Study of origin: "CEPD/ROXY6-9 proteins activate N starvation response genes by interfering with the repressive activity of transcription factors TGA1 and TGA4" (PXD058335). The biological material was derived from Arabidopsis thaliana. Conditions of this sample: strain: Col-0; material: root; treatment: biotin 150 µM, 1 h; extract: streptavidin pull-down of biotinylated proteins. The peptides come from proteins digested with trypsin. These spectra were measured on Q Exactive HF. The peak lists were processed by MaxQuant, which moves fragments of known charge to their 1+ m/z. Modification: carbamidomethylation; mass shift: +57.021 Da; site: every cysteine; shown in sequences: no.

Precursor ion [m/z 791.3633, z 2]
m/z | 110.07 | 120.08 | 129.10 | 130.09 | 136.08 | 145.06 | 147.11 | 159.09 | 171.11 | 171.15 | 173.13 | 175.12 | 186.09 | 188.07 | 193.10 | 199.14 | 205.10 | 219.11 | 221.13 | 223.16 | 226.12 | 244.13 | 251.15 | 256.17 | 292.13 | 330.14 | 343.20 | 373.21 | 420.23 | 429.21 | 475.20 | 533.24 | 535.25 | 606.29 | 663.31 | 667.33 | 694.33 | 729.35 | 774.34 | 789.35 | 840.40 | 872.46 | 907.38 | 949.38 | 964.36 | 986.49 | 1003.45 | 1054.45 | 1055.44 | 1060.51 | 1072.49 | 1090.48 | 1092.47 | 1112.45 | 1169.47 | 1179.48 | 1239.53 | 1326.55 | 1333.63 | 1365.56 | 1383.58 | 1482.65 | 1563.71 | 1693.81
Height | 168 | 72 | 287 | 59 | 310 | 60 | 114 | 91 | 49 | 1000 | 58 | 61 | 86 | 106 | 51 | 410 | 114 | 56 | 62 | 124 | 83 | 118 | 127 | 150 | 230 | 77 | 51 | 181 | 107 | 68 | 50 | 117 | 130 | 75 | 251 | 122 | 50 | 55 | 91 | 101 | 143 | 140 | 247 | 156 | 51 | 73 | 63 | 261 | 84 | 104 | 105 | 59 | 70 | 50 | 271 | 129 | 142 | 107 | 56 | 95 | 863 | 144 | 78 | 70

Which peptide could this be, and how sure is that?
  VVGSGQFDEGADKSW, probability 0.99

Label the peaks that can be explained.
120.08: immonium F | 145.06: GS internal | 159.09: immonium W | 171.15: a_2 | 186.09: GQ internal | 199.14: b_2 | 205.10: y_1 | 244.13: DK internal | 256.17: b_3 | 292.13: y_2 | 330.14: GSGQ internal | 343.20: b_4 | 420.23: y_3 | 535.25: y_4 | 606.29: y_5 | 663.31: y_6 | 774.34: y_7-H2O | 907.38: y_8 | 1054.45: y_9 | 1239.53: y_11 | 1326.55: y_12 | 1365.56: y_13-H2O | 1383.58: y_13 | 1482.65: y_14

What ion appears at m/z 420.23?
m/z 420.23 is assigned as y_3, that is, the last 3 residues (KSW), charge 1+.